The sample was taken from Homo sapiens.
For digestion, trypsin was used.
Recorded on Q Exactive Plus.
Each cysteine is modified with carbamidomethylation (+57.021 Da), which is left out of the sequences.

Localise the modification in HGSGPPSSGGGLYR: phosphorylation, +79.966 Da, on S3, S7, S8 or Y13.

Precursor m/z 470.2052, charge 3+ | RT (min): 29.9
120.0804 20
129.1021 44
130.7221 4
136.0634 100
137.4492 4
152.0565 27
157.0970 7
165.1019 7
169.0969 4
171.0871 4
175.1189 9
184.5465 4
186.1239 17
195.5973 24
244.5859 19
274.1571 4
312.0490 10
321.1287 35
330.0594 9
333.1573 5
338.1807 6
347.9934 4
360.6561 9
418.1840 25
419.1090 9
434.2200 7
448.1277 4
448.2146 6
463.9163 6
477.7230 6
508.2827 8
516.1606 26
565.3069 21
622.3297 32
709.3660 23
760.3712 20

The assignment to S3 agrees with b4 at 419.1090 and b5 at 516.1606, while the assignment to S7 does not. The site that agrees with b4 at 419.1090, b5 at 516.1606 and y7 at 709.3660 is S3 and not S8. Modification at S3 explains b5 at 516.1606, y6 at 622.3297 and y7 at 709.3660; modification at Y13 does not. The site is S3, that is, HGS[Phospho]GPPSSGGGLYR.

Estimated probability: 98%
Annotation:
175.12  y1
338.18  y2
508.28  y4
565.31  y5
622.33  y6
709.37  y7
419.11  b4
516.16  b5
321.13  b4-H3PO4
418.18  b5-H3PO4